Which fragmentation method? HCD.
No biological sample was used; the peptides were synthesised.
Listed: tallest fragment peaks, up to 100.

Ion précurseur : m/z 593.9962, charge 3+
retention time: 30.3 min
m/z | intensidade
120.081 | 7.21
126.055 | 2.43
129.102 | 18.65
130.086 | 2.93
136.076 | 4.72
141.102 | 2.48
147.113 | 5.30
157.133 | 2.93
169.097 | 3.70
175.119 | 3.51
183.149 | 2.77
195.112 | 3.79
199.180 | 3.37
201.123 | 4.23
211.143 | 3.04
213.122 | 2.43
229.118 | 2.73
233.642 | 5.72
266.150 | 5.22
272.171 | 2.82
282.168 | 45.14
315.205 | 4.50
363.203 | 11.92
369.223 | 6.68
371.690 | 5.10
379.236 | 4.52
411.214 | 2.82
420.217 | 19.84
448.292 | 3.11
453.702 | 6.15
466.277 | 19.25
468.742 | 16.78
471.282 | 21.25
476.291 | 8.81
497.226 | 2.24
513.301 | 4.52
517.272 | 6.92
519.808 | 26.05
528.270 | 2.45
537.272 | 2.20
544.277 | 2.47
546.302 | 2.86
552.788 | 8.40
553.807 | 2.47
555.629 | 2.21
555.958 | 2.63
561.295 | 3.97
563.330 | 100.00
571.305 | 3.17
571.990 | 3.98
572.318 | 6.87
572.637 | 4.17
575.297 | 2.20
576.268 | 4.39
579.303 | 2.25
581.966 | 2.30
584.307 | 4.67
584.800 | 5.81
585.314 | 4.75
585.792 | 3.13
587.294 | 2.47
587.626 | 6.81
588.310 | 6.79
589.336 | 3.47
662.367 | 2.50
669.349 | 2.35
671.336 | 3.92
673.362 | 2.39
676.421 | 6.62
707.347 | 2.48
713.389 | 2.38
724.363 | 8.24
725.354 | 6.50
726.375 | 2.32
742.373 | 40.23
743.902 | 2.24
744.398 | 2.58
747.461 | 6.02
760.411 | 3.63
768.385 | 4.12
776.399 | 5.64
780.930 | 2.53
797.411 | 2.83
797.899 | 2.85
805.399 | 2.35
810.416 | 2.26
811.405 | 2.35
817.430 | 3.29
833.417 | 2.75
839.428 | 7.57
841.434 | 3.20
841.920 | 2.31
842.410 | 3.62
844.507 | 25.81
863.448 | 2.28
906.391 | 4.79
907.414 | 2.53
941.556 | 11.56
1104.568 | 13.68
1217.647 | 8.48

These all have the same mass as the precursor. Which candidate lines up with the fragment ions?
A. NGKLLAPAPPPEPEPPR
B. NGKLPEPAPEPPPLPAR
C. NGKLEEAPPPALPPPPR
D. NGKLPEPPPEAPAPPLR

Candidate C: NGKLEEAPPPALPPPPR.

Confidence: 0.99
Peak assignments: {"563.330": "y5", "282.168": "y5(2+)", "742.373": "b7", "519.808": "y10(2+)", "844.507": "y8", "471.282": "y9(2+)", "420.217": "b8(2+)", "466.277": "y4", "468.742": "b9(2+)", "1104.568": "b11", "363.203": "internal-APPP", "941.556": "y9", "1217.647": "b12", "552.788": "b11(2+)", "724.363": "b7-H2O", "839.428": "b8", "517.272": "b10(2+)", "369.223": "y3", "233.642": "y4(2+)", "266.150": "internal-APP", "371.690": "b7(2+)", "379.236": "internal-PPAL", "671.336": "b6", "195.112": "internal-PP", "169.097": "internal-AP", "175.119": "y1", "211.143": "internal-LP", "546.302": "y5-NH3", "272.171": "y2", "411.214": "b8-H2O(2+)", "183.149": "internal-LP-CO", "141.102": "internal-AP-CO", "544.277": "b11-NH3(2+)"}